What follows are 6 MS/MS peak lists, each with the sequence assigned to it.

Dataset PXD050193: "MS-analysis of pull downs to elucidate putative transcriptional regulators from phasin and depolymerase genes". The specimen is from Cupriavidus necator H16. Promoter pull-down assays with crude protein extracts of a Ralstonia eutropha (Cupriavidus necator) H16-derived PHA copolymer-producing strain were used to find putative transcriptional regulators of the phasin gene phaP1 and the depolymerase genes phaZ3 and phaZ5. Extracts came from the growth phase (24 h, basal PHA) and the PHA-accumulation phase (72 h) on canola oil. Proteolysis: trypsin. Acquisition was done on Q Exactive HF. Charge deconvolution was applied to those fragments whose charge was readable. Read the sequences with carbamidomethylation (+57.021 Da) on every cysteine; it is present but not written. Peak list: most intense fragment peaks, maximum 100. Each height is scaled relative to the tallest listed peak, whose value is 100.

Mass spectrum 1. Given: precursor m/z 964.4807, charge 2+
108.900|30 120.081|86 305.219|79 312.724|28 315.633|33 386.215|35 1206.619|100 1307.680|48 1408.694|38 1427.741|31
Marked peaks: y3 +PNR at 386.22, y10 at 1206.62, y11 +T at 1307.68, y12 +T at 1408.69, immonium F at 120.08
ID: SGFDLTTPYYVNIAPNR 90%
Molecular formula: C88H130N22O27
Matched intensity: 60%
Backbone bonds with an ion: 4 of 16
Species: Cupriavidus necator

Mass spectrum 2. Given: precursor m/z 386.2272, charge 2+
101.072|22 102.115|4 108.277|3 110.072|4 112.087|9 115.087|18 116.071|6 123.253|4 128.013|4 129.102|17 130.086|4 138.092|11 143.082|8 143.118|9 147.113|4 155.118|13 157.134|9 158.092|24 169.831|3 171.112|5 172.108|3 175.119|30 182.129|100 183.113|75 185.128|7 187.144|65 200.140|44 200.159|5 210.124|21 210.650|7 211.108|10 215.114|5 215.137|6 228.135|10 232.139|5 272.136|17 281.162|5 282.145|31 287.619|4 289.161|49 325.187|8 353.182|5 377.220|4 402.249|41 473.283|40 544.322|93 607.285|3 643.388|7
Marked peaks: y1 +R at 175.12, y2 +G at 232.14, y3 +G at 289.16, y4 +L at 402.25, y5 +A at 473.28, y6 +A at 544.32, y7 +V at 643.39, b2 +QV at 228.14, y1-NH3 at 158.09, y2-NH3 at 215.11, y3-NH3 at 272.14, b2-H2O at 210.12, b2-NH3 at 211.11, b3-H2O at 281.16, b3-NH3 at 282.15, b4-NH3 at 353.18, a1 at 101.07, a2 at 200.14, precursor-H2O 2+ at 377.22, internal AA-CO at 115.09, internal AA at 143.08, internal VA-CO at 143.12, internal AL-CO at 157.13, internal VA at 171.11, internal AL at 185.13, immonium R-NH3 at 112.09
ID: QVAALGGR 99%
Molecular formula: C32H58N12O10
Matched intensity: 60%
Backbone bonds with an ion: 7 of 7
Species: Cupriavidus necator

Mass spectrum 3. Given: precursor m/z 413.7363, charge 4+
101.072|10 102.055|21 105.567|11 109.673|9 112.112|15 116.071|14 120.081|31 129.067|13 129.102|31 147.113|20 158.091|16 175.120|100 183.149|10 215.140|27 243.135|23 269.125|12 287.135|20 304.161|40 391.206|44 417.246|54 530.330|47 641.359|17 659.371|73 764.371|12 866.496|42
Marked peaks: y1 +R at 175.12, y2 +E at 304.16, y3 +I at 417.25, y4 +I at 530.33, y5 +E at 659.37, b7 2+ at 391.21, y1-NH3 at 158.09, y2-NH3 at 287.14, y5-H2O at 641.36, internal EI-CO at 215.14, internal EI at 243.14, immonium Q at 101.07, immonium E at 102.06
ID: RGRPEGQIVEIIER 90%
Molecular formula: C70H122N24O22
Matched intensity: 69%
Backbone bonds with an ion: 6 of 13

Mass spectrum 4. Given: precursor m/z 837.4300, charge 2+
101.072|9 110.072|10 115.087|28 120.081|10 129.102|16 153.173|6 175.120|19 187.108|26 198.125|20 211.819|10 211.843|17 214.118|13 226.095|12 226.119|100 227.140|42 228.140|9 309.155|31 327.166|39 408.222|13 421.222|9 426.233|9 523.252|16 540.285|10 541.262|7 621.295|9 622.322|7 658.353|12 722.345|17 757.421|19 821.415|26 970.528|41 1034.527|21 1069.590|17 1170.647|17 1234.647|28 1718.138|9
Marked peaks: y1 +R at 175.12, y3 +VM(ox) at 421.22, y5 +AE at 621.30, y6 +T at 722.35, y7 +V at 821.42, y9 +NV at 1034.53, y11 +TV at 1234.65, b5 at 541.26, y6-CH4SO at 658.35, y7-CH4SO at 757.42, y9-CH4SO at 970.53, y11-CH4SO at 1170.65, b5-H2O at 523.25, b6-H2O at 622.32, a2 at 187.11, internal PQT-H2O at 309.16, internal PQT at 327.17, internal VPQT at 426.23, immonium Q at 101.07
ID: DVPQTVNVVTAEVM(ox)R 99%
Molecular formula: C70H120N20O25S
Matched intensity: 51%
Backbone bonds with an ion: 8 of 14

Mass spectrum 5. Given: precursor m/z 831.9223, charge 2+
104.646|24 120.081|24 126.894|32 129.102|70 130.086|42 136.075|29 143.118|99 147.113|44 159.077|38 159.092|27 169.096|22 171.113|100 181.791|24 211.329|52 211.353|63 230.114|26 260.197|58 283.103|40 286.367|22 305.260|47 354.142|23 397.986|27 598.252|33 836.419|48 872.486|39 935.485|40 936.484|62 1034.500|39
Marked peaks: y1 +K at 147.11, y2 +I at 260.20, y8 at 935.49, b2 +VA at 171.11, y1-H2O at 129.10, y1-NH3 at 130.09, b7-NH3 at 598.25, a2 at 143.12, internal AGT at 230.11
ID: VAGTDNGITALQM(ox)DIK 90%
Molecular formula: C69H119N19O26S
Matched intensity: 43%
Backbone bonds with an ion: 4 of 15
Species: Cupriavidus necator

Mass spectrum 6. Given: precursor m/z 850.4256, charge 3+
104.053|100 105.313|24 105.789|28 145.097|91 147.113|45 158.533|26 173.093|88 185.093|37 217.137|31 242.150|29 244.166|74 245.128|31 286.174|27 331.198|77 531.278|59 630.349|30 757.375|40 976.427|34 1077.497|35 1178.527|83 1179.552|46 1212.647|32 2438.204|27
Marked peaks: y1 +K at 147.11, y2 +P at 244.17, y3 +S at 331.20, y5 +AE at 531.28, y6 +V at 630.35, y9 +DCA at 976.43, y10 +T at 1077.50, y11 +T at 1178.53, b2 +TA at 173.09, b3 +L at 286.17, b8 at 757.38, a2 at 145.10, internal SP at 185.09, internal LQ at 242.15, immonium M at 104.05
ID: TALQNAASVASLMLTTDCAVAESPK 90%
Molecular formula: C106H181N29O39S2
Matched intensity: 77%
Backbone bonds with an ion: 11 of 24
Species: Cupriavidus necator